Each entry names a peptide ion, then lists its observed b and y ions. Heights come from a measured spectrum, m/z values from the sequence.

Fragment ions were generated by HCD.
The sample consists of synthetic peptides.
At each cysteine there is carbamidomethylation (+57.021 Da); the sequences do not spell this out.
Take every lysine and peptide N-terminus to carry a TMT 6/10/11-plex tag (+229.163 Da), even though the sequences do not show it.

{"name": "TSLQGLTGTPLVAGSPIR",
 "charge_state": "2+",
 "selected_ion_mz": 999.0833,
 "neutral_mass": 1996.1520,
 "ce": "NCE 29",
 "mass": [175.119, 331.218, 418.250, 531.334, 600.346, 659.393, 716.414, 829.498, 909.552, 930.546, 1067.621, 1088.615, 1168.668, 1338.774, 1397.820, 1466.833, 1579.917, 1666.949],
 "intensity": [0.200, 0.400, 0.400, 0.600, 0.400, 0.800, 0.400, 0.600, 0.800, 0.400, 0.400, 0.600, 0.800, 1.000, 0.200, 0.600, 0.200, 0.400],
 "assignment": ["y1+", "b1+", "b2+", "b3+", "y6+", "b4+", "b5+", "b6+", "y9+", "b7+", "y11+", "b9+", "y12+", "y14+", "b12+", "y15+", "y16+", "y17+"]}

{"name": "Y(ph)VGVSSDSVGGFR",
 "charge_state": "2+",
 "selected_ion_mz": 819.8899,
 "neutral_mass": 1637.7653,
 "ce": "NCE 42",
 "mass": [175.119, 322.187, 379.209, 436.230, 473.200, 535.299, 572.268, 622.331, 629.290, 728.358, 737.358, 815.390, 824.390, 911.422, 1010.490, 1017.449, 1067.512, 1104.481, 1166.580, 1464.661],
 "intensity": [0.510, 0.080, 0.100, 0.220, 0.700, 0.100, 0.170, 1.000, 0.350, 0.260, 0.060, 0.030, 0.060, 0.150, 0.050, 0.150, 0.160, 0.020, 0.110, 0.020],
 "assignment": ["y1+", "y2+", "y3+", "y4+", "b1+", "y5+", "b2+", "y6+", "b3+", "b4+", "y7+", "b5+", "y8+", "y9+", "y10+", "b7+", "y11+", "b8+", "y12+", "b12+"]}

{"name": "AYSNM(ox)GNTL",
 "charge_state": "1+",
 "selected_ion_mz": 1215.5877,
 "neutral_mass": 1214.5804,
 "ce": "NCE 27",
 "mass": [301.207, 464.271, 551.303, 665.346, 752.324, 812.381, 869.402, 915.388, 983.445, 1084.493],
 "intensity": [0.430, 1.000, 0.600, 0.830, 0.130, 0.670, 0.250, 0.290, 0.740, 0.850],
 "assignment": ["b1+", "b2+", "b3+", "b4+", "y7+", "b5+", "b6+", "y8+", "b7+", "b8+"]}

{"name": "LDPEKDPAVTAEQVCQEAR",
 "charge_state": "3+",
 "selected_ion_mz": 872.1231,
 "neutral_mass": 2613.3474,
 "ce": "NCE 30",
 "mass": [175.119, 246.156, 343.254, 458.281, 521.321, 578.834, 627.361, 662.879, 684.377, 712.414, 762.356, 762.937, 798.456, 862.977, 890.415, 927.006, 965.996, 976.541, 1019.457, 1056.556, 1079.044, 1090.495, 1136.557, 1156.661, 1185.107, 1191.542, 1220.625, 1290.611, 1458.701],
 "intensity": [0.030, 0.060, 0.040, 0.410, 0.030, 1.000, 0.020, 0.090, 0.020, 0.110, 0.020, 0.050, 0.030, 0.070, 0.050, 0.050, 0.030, 0.030, 0.040, 0.010, 0.410, 0.040, 0.040, 0.030, 0.030, 0.090, 0.020, 0.040, 0.390],
 "assignment": ["y1+", "y2+", "b1+", "b2+", "b5++", "b6++", "b7++", "b8++", "b4+", "b9++", "y6+", "b10++", "b11++", "b12++", "y7+", "b13++", "y15++", "b14++", "y8+", "b15++", "y17++", "y9+", "y18++", "b6+", "b17++", "y10+", "b18++", "y11+", "y13+"]}

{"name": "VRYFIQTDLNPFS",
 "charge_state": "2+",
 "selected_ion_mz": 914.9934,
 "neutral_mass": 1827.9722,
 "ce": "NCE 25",
 "mass": [253.118, 329.239, 350.171, 464.214, 485.340, 518.811, 569.335, 577.298, 626.848, 683.390, 740.411, 788.938, 793.373, 795.471, 862.472, 908.556, 921.431, 1036.614, 1252.689, 1365.773, 1479.816],
 "intensity": [0.040, 0.010, 0.680, 0.120, 0.010, 0.020, 0.020, 0.020, 0.430, 0.120, 1.000, 0.220, 0.020, 0.020, 0.540, 0.060, 0.020, 0.050, 0.070, 0.080, 0.260],
 "assignment": ["y2+", "b1+", "y3+", "y4+", "b2+", "b6++", "b7++", "y5+", "b8++", "b9++", "b10++", "b11++", "y7+", "b4+", "b12++", "b5+", "y8+", "b6+", "b8+", "b9+", "b10+"]}

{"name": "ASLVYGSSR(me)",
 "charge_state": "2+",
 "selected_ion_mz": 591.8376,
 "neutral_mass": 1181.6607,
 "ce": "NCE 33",
 "mass": [189.135, 276.167, 301.207, 388.239, 420.220, 501.323, 600.392, 682.352, 763.455, 795.436, 820.477, 882.468, 907.509, 994.541],
 "intensity": [0.820, 0.050, 0.630, 0.380, 0.190, 0.490, 1.000, 0.270, 0.290, 0.190, 0.200, 0.520, 0.210, 0.190],
 "assignment": ["y1+", "y2+", "b1+", "b2+", "y4+", "b3+", "b4+", "y6+", "b5+", "y7+", "b6+", "y8+", "b7+", "b8+"]}

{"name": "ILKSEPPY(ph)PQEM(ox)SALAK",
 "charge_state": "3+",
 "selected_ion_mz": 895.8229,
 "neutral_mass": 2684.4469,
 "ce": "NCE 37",
 "mass": [343.254, 376.276, 407.302, 447.313, 450.818, 456.338, 515.339, 560.397, 563.865, 610.331, 612.392, 631.434, 718.466, 733.907, 813.596, 828.899, 846.462, 865.501, 900.628, 994.544, 1029.671, 1126.724, 1219.655, 1466.806],
 "intensity": [0.370, 0.710, 0.180, 0.720, 0.170, 0.180, 1.000, 0.430, 0.690, 0.080, 0.090, 0.330, 0.460, 0.390, 0.200, 0.090, 0.090, 0.040, 0.150, 0.050, 0.840, 0.060, 0.070, 0.050],
 "assignment": ["b1+", "y1+", "b3++", "y2+", "b4++", "b2+", "b5++", "y3+", "b6++", "y9++", "b7++", "y4+", "y5+", "b8++", "b3+", "y12++", "b10++", "y6+", "b4+", "y7+", "b5+", "b6+", "y9+", "b8+"]}

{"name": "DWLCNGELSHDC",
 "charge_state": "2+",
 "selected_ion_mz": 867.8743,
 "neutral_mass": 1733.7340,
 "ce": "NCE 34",
 "mass": [179.048, 294.075, 345.197, 431.134, 518.166, 531.276, 631.250, 644.361, 721.340, 778.854, 804.391, 817.315, 918.434, 975.456, 1104.498, 1217.582, 1304.614],
 "intensity": [0.190, 0.240, 0.970, 0.970, 0.410, 0.620, 0.160, 0.810, 0.060, 0.300, 0.320, 0.060, 0.300, 0.320, 1.000, 0.400, 0.260],
 "assignment": ["y1+", "y2+", "b1+", "y3+", "y4+", "b2+", "y5+", "b3+", "b10++", "b11++", "b4+", "y7+", "b5+", "b6+", "b7+", "b8+", "b9+"]}

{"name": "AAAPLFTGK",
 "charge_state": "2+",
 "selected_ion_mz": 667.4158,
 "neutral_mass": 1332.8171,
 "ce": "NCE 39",
 "mass": [301.207, 372.244, 376.276, 433.297, 443.282, 446.279, 534.345, 540.334, 653.418, 681.413, 794.497, 800.487, 891.550, 901.534, 958.556, 962.587, 1033.624],
 "intensity": [0.510, 1.000, 0.150, 0.310, 0.910, 0.020, 0.310, 0.070, 0.170, 0.280, 0.080, 0.100, 0.580, 0.050, 0.010, 0.110, 0.090],
 "assignment": ["b1+", "b2+", "y1+", "y2+", "b3+", "y6++", "y3+", "b4+", "b5+", "y4+", "y5+", "b6+", "y6+", "b7+", "b8+", "y7+", "y8+"]}

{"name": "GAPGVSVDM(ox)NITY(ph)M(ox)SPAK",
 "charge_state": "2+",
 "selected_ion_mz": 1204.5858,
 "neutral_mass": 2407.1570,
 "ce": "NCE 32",
 "mass": [287.192, 358.229, 376.276, 455.282, 512.303, 544.366, 611.371, 631.398, 698.403, 778.433, 797.472, 912.499, 1021.463, 1025.975, 1059.534, 1061.494, 1122.510, 1173.577, 1286.661, 1496.673],
 "intensity": [0.160, 1.000, 0.570, 0.070, 0.130, 0.810, 0.430, 0.320, 0.220, 0.060, 0.260, 0.680, 0.120, 0.230, 0.090, 0.070, 0.230, 0.190, 0.150, 0.090],
 "assignment": ["b1+", "b2+", "y1+", "b3+", "b4+", "y3+", "b5+", "y4+", "b6+", "y5+", "b7+", "b8+", "y6+", "y16++", "b9+", "y17++", "y7+", "b10+", "b11+", "y10+"]}